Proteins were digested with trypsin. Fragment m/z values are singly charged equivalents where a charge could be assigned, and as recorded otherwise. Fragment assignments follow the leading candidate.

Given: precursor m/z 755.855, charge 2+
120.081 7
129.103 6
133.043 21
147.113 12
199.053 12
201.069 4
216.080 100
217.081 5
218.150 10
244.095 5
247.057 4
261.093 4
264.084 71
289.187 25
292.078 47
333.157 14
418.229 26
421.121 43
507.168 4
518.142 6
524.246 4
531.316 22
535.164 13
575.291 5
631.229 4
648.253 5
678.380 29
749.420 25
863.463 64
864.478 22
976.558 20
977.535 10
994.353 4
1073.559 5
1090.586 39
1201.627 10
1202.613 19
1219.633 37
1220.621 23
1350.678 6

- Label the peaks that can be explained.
  147.113 y1 | 218.150 y2 | 289.187 y3 | 418.229 y4 | 531.316 y5 | 678.380 y6 | 749.420 y7 | 863.463 y8 | 1090.586 y10 | 1219.633 y11 | 1350.678 y12 | 292.078 b2 | 421.121 b3 | 535.164 b4 | 648.253 b5 | 129.103 y1-18 | 1073.559 y10-17 | 1201.627 y11-18 | 1202.613 y11-17 | 518.142 b4-17 | 133.043 a1 | 264.084 a2 | 507.168 a4 | 244.095 int EN | 333.157 int NAF | 120.081 immonium F

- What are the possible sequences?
  C[+57.0215]MENINAFLEAAK
Reliability: near certain, 99%

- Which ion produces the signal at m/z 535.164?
  At m/z 535.164 the ion is b4, which denotes the first 4 residues (CMEN), charge 1+.